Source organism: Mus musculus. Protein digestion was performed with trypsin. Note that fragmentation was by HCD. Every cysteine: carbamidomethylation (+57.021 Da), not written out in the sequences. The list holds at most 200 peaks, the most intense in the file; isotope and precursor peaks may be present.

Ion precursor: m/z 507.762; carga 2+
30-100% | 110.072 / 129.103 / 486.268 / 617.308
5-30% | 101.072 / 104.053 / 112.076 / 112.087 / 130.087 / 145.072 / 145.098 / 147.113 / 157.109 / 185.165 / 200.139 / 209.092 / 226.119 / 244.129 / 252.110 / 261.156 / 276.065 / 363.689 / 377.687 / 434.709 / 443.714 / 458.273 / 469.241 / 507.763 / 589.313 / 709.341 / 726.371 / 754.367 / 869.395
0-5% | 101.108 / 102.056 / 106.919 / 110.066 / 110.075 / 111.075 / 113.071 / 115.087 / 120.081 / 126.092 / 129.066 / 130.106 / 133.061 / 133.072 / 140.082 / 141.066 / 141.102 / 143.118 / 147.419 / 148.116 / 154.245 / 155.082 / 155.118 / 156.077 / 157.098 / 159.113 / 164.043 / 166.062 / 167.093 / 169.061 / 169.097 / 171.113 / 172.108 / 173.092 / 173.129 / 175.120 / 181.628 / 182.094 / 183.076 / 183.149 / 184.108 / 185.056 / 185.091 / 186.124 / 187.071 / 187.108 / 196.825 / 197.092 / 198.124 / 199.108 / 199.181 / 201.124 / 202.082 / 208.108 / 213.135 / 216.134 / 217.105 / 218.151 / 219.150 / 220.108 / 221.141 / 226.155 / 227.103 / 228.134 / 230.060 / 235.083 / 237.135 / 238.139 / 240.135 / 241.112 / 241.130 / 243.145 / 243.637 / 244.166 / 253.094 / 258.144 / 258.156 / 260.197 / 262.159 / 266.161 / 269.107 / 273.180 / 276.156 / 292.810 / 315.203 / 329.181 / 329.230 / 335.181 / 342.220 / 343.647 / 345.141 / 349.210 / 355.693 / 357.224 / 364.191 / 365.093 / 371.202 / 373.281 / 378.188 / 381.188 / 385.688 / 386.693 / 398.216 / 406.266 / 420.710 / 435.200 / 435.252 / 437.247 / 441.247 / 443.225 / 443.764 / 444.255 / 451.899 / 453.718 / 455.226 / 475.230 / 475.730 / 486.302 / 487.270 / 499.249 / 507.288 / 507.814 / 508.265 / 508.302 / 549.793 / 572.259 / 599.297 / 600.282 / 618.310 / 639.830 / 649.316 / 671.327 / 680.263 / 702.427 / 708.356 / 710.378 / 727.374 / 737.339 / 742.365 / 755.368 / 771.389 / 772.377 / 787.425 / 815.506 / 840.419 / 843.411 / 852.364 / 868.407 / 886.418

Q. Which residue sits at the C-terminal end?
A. K, that is, lysine.

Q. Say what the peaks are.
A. 147.113 = y1, 261.156 = y2, 398.216 = y3, 258.156 = b2, 357.224 = b3, 486.268 = b4, 243.637 = b4^2, 617.308 = b5, 754.367 = b6, 377.687 = b6^2, 868.407 = b7, 434.709 = b7^2, 129.103 = y1-18, 130.087 = y1-17, 243.145 = y2-18, 244.129 = y2-17, 381.188 = y3-17, 420.710 = y7-18^2, 241.130 = b2-17, 469.241 = b4-17, 599.297 = b5-18, 600.282 = b5-17, 737.339 = b6-17, 329.230 = a3, 458.273 = a4, 589.313 = a5, 726.371 = a6, 840.419 = a7, 499.249 = parent-17^2, 507.763 = parent^2, 173.129 = TV-28 internal, 201.124 = TV internal, 241.112 = MH-28 internal, 252.110 = HN internal, 269.107 = MH internal, 101.108 = Imm-K, 102.056 = Imm-E, 104.053 = Imm-M, 110.072 = Imm-H, 112.087 = Imm-R-17, 111.075 = Imm-H isotope, 130.106 = y1-18 isotope, 148.116 = y1 isotope, 262.159 = y2 isotope, 378.188 = b6^2 isotope, 487.270 = b4 isotope, 508.265 = parent^2 isotope, 618.310 = b5 isotope, 727.374 = a6 isotope, 755.368 = b6 isotope

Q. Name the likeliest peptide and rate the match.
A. RTVEMHNK
Posterior probability: 0.99
Next best: none

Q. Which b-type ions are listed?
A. b2, b3, b4, b5, b6 and b7.

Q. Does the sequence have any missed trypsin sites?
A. Yes: after R1 (1 in all).